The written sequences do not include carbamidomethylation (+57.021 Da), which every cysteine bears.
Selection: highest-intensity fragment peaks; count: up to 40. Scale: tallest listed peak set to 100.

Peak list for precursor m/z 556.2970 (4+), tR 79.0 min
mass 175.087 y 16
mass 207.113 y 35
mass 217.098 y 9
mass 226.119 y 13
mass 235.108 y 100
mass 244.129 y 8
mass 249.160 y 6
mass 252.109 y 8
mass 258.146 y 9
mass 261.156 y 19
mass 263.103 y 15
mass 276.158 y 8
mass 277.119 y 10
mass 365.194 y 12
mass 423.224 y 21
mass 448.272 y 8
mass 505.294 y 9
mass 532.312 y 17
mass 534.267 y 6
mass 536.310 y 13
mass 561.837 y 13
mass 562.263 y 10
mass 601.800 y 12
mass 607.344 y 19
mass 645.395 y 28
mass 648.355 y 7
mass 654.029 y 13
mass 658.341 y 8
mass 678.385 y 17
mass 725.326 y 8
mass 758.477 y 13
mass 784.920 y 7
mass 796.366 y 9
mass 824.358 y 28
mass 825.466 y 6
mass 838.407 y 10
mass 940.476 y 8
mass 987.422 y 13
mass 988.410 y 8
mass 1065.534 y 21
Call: DFFREEYILNHLIGTLNK
Estimated probability: 0.99
Modified residues: none; Theoretical neutral mass: 2221.1532 Da; Precursor error: +2.6 ppm; Backbone bonds with an ion: 10 of 17; Observed mass: 2221.159 Da; Order not shown by the fragments: D1-F2, F3-E6, G14-L16, N17-K18
Labelled peaks:
235.108 → a2
244.129 → y2-NH3
252.109 → int. NH
258.146 → y5-NH3++
261.156 → y2
263.103 → b2
365.194 → int. LNH
448.272 → y8++
505.294 → y9++
532.312 → y5
561.837 → y10++
562.263 → int. FREE
645.395 → y6
654.029 → y16+++
758.477 → y7
796.366 → a6
824.358 → b6
987.422 → b7

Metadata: Enzyme used for proteolysis: trypsin. Fragmentation: HCD.